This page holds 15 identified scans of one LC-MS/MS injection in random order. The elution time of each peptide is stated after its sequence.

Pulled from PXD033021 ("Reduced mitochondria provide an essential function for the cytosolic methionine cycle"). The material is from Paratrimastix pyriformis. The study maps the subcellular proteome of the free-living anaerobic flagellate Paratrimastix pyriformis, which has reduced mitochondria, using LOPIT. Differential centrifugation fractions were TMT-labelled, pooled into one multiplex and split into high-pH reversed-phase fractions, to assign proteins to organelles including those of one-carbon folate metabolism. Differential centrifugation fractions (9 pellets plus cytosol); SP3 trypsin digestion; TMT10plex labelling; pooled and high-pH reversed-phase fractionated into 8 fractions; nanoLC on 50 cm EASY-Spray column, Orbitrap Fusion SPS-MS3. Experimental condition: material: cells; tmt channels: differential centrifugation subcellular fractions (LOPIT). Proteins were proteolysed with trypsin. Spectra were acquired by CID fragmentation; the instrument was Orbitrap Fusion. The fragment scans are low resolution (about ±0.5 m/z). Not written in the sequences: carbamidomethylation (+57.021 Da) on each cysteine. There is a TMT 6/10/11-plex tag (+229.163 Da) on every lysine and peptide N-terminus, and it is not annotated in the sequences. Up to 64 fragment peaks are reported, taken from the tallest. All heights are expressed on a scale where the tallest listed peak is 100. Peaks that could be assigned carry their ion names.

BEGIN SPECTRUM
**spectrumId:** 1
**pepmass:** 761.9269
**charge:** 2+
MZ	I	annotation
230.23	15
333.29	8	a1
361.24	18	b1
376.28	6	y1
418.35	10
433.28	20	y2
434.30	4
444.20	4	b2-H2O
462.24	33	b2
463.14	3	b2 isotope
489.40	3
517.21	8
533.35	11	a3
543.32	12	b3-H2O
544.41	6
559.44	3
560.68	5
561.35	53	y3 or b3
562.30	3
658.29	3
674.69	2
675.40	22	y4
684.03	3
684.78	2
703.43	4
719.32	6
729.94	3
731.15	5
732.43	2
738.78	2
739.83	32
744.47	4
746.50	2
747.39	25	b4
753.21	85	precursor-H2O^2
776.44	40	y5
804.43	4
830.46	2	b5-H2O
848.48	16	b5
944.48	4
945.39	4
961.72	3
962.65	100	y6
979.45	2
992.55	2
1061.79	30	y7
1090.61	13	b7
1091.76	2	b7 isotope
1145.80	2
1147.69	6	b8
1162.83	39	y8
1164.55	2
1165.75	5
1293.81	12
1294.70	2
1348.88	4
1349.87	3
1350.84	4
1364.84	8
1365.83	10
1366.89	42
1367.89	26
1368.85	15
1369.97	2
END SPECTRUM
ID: MTVWTNQGK - 0.99
RT: 86.9 min

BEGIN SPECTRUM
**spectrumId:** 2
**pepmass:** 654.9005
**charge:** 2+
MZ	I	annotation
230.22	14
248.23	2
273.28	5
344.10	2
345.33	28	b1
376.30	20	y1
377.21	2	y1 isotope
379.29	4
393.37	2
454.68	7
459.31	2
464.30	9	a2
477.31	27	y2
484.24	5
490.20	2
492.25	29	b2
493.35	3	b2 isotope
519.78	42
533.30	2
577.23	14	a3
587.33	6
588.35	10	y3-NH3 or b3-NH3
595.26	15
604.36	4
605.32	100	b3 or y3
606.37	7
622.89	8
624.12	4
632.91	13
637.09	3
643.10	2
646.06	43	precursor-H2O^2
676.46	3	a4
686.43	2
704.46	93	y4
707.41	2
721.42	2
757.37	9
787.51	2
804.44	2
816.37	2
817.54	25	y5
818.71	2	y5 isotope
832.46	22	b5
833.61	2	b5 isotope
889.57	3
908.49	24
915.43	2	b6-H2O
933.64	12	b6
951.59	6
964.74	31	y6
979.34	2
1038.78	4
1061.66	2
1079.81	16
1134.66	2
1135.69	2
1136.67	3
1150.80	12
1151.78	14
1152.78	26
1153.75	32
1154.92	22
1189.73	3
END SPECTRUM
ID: DFLVQTK - 0.98
RT: 92.7 min

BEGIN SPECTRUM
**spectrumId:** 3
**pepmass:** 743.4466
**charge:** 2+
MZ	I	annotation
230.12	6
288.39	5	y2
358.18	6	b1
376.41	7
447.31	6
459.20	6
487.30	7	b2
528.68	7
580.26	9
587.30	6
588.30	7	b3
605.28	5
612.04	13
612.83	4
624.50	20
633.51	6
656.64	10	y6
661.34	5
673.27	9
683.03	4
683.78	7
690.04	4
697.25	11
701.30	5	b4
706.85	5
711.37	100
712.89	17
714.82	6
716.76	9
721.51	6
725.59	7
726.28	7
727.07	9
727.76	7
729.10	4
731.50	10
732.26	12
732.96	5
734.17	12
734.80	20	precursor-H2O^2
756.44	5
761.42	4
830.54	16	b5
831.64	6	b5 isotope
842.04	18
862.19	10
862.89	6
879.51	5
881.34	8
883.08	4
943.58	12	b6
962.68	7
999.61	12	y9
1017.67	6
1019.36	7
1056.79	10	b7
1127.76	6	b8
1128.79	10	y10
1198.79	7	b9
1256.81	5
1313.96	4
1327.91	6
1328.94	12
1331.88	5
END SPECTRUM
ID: QETLELLAALR - 0.99
RT: 133.1 min

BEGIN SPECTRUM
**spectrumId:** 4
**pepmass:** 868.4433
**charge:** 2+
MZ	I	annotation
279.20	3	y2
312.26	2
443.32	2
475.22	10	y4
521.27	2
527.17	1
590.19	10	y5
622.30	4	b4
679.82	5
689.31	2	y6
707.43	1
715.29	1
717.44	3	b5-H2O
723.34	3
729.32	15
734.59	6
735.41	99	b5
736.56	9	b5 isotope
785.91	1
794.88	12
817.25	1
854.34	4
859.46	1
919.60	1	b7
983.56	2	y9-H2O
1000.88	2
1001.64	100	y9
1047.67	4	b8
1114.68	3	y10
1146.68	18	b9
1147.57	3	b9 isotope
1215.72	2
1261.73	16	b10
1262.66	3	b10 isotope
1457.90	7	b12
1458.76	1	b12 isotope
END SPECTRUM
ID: GYATIPSQVDPVME - 0.99
RT: 125.4 min

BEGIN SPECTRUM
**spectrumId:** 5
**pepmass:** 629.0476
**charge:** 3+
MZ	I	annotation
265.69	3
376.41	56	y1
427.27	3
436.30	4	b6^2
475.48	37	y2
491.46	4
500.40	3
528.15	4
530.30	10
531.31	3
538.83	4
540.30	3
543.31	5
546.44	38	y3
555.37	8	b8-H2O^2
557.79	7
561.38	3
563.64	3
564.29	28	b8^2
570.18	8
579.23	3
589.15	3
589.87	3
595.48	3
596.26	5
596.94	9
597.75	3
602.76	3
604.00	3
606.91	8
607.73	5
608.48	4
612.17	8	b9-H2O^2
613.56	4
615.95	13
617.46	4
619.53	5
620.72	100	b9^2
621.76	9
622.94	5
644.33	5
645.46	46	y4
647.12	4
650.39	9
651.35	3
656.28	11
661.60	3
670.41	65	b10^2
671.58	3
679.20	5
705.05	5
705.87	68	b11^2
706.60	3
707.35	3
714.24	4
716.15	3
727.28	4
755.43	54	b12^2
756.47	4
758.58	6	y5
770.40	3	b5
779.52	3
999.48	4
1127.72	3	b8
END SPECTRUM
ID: AINNQTQQIVAVK - 0.99
RT: 87.2 min

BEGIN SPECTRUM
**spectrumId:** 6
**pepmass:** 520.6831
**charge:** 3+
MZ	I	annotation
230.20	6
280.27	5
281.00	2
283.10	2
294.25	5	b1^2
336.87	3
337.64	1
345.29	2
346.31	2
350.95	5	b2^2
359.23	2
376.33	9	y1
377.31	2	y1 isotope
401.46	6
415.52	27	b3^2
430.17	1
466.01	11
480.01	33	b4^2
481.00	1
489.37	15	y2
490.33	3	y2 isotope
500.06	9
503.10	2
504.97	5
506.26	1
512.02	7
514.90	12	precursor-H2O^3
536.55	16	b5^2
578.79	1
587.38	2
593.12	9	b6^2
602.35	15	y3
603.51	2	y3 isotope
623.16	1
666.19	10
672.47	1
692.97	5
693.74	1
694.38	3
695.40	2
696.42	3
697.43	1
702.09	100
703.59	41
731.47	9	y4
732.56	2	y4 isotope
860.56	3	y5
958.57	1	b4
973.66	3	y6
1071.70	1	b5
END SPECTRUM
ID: KIEEIIK - 0.99
RT: 83.7 min

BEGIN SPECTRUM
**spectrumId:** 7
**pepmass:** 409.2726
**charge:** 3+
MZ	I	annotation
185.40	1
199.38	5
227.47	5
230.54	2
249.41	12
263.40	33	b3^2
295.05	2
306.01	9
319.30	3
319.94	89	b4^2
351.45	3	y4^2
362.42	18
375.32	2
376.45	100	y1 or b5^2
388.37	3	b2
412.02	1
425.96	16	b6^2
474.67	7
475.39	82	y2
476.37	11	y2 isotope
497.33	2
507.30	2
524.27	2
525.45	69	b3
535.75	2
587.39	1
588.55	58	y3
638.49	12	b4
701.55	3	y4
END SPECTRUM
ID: ASHLLVK - 0.99
RT: 61.6 min

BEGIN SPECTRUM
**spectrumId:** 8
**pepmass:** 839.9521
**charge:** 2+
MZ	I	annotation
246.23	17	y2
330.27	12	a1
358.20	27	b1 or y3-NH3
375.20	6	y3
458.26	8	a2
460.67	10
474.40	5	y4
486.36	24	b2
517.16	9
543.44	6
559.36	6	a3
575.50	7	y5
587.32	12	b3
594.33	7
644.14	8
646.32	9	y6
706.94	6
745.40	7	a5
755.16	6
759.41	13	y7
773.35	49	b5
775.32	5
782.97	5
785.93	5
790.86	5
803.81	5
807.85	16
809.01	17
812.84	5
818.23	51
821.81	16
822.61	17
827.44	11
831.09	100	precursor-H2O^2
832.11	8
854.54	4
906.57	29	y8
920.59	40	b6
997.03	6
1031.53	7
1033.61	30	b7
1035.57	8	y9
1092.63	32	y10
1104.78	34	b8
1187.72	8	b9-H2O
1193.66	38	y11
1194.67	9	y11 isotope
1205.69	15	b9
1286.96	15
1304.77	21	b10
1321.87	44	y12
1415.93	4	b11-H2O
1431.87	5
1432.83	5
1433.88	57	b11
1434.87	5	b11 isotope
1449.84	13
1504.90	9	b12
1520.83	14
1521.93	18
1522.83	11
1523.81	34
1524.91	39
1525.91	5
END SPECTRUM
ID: QQTGEFLATVEAR - 0.99
RT: 92.6 min

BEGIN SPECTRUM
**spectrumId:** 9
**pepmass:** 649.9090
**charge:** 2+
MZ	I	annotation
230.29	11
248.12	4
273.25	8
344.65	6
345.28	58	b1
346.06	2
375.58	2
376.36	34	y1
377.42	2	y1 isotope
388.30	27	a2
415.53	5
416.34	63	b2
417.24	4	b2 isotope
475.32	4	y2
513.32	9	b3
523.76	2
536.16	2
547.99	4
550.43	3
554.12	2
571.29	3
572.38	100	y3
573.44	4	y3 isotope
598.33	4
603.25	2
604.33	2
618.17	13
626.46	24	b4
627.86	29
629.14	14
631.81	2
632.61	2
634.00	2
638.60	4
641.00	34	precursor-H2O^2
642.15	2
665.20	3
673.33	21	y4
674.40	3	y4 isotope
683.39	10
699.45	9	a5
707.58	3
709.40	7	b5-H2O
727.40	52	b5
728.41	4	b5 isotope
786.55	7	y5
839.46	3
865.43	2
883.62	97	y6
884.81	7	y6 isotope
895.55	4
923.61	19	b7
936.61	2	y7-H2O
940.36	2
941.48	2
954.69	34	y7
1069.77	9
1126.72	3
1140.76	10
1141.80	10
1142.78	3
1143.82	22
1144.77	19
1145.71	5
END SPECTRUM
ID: DAPLTPVK - 0.99
RT: 78.8 min

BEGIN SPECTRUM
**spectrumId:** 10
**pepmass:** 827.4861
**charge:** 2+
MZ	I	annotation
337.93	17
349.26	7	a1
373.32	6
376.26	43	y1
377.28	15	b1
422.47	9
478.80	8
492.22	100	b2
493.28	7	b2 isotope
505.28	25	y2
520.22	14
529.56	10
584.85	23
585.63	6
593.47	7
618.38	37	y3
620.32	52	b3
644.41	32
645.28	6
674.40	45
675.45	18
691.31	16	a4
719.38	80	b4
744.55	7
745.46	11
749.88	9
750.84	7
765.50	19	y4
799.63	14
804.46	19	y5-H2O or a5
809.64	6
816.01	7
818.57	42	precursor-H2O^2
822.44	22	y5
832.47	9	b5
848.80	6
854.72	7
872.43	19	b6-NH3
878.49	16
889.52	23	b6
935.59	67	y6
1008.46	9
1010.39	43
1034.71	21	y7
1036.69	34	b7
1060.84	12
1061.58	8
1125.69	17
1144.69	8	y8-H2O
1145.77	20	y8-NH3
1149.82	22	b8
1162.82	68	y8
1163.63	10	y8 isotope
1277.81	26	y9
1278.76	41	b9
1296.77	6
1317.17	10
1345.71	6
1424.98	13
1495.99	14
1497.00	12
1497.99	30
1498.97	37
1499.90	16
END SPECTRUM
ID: FDQVLGFLEK - 0.99
RT: 156.4 min

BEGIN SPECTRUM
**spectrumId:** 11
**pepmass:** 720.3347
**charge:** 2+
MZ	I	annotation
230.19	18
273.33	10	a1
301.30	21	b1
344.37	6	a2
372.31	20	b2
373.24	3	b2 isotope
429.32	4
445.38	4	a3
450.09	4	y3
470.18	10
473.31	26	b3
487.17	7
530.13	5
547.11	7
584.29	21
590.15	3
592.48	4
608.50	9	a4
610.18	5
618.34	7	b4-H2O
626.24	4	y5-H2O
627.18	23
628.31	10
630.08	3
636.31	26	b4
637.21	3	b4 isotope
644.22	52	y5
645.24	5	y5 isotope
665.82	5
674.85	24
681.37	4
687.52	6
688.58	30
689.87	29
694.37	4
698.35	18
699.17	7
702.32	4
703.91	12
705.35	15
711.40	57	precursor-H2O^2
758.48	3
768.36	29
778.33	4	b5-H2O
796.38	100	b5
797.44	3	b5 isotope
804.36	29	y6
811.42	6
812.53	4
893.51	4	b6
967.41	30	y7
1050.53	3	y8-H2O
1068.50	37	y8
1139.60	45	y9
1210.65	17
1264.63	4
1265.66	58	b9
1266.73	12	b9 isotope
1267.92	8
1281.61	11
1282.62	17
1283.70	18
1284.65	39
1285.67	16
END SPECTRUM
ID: AATYCPPCDR - 0.99
RT: 51.7 min

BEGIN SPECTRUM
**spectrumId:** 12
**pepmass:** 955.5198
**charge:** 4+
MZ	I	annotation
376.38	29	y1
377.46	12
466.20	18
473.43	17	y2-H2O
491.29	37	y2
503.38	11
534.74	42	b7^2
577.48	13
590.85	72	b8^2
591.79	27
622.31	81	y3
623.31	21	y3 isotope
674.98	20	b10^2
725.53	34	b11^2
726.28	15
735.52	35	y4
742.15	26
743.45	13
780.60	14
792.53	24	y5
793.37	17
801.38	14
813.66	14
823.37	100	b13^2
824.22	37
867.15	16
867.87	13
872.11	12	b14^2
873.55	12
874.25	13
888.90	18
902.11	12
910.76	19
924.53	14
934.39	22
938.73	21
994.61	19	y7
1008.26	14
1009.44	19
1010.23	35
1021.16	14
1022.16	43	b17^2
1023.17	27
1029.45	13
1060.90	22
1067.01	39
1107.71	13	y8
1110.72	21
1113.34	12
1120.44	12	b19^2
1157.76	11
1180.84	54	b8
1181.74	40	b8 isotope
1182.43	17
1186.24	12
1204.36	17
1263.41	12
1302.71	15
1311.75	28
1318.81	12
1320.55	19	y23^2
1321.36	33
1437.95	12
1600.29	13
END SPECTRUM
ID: FHEVPEVIPATPVPAQTPVTQMLIDSGLMDK - 0.99
RT: 163.0 min

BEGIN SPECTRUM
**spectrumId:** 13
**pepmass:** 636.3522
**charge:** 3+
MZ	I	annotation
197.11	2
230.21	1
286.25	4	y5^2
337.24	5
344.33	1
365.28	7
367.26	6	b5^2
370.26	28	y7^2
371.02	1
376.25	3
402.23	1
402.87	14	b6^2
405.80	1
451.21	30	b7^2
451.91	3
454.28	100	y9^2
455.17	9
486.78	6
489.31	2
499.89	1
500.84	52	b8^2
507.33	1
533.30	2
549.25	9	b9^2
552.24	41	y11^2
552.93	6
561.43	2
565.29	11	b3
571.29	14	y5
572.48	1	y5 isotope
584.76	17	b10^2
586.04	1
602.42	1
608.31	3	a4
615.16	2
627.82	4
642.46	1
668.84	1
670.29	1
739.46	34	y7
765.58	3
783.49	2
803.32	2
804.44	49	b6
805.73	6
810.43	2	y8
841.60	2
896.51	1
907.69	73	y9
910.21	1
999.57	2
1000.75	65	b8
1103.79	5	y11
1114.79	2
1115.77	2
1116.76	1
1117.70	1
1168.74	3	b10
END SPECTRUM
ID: TAYAPAPVPAPAPAPMR - 0.99
RT: 95.1 min

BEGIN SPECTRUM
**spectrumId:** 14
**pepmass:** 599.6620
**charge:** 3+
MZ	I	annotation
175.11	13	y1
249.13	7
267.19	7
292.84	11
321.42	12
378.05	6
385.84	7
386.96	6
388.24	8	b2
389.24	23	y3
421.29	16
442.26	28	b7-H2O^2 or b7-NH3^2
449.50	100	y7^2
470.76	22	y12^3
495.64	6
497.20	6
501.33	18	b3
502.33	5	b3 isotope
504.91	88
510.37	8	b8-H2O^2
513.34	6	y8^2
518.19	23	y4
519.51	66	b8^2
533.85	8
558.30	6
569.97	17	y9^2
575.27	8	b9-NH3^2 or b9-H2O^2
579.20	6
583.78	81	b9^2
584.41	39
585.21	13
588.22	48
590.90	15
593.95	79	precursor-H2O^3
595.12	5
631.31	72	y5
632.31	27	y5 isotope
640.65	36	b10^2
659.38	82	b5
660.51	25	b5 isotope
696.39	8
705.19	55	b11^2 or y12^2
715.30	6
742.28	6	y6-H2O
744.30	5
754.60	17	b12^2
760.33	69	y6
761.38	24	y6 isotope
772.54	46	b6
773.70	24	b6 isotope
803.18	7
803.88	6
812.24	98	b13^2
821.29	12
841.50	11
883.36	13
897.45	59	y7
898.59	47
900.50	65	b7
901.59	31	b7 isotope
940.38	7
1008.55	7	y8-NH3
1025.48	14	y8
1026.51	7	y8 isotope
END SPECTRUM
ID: SALTGIQHELEVDR - 0.99
RT: 89.6 min

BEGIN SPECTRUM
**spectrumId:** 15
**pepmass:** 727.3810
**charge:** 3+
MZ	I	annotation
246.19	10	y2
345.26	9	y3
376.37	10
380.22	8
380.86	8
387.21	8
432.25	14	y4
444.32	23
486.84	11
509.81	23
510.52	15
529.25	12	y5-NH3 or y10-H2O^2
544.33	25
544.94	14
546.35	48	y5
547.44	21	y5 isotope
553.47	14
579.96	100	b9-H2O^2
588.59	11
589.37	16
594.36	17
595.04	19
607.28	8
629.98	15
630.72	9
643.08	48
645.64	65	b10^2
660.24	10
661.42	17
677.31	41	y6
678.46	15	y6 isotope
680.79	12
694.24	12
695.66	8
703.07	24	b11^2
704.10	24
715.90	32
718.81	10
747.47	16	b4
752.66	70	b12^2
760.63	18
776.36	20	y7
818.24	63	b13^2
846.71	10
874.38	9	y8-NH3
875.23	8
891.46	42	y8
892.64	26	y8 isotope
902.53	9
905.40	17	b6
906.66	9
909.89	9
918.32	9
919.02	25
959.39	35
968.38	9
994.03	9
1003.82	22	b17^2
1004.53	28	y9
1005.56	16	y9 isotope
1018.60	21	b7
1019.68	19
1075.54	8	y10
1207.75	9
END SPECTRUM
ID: EM[Oxidation]IQTGISAIDVMNSVAR - 0.99
RT: 127.0 min